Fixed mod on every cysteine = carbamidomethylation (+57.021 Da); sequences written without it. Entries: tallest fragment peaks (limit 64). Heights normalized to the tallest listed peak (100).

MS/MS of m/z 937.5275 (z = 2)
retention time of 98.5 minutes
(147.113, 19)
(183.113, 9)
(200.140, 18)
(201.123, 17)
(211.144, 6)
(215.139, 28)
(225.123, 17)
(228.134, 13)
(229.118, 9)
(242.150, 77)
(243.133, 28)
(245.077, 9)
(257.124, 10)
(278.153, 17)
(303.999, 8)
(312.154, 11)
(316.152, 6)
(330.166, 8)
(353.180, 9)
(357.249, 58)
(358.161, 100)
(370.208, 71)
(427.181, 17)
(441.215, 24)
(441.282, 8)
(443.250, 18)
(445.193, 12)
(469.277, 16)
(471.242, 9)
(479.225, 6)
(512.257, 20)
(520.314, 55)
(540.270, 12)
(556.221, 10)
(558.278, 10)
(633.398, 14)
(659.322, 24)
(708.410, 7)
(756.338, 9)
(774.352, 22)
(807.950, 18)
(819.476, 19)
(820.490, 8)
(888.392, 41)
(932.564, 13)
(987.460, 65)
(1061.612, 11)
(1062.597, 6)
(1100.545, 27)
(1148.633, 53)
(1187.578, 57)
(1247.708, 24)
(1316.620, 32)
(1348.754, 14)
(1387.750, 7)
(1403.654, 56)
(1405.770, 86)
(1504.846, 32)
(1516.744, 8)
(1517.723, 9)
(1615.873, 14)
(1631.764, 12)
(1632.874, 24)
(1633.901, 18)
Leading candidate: LQQVGTVSELWIYPIK [near certain]
Intensity explained: 53% | Neutral mass: 1873.040 Da | Residues whose order the peaks leave open: L1-Q2, P14-I15
Ions assigned:
- 147.113: y1
- 183.113: int(TV-H2O)
- 200.140: int(QV-CO)
- 201.123: int(TV)
- 211.144: int(PI)
- 215.139: int(EL-CO)
- 225.123: b2-NH3
- 228.134: int(QV)
- 242.150: b2
- 243.133: int(EL)
- 257.124: int(QQ)
- 312.154: int(SEL-H2O)
- 316.152: int(VSE)
- 330.166: int(SEL)
- 353.180: b3-NH3
- 357.249: y3
- 370.208: b3
- 441.282: a4
- 469.277: b4
- 520.314: y4
- 633.398: y5
- 708.410: b7-H2O
- 807.950: y14-H2O 2+
- 819.476: y6
- 932.564: y7
- 1061.612: y8
- 1148.633: y9
- 1247.708: y10
- 1348.754: y11
- 1387.750: y12-H2O
- 1405.770: y12
- 1504.846: y13
- 1615.873: y14-NH3

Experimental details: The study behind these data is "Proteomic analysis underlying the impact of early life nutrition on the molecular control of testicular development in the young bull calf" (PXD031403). The biological source of the sample is Bos taurus. Sample conditions: material: testes parenchyma. The protease here was trypsin. Spectra were acquired by HCD fragmentation; the instrument was Q Exactive.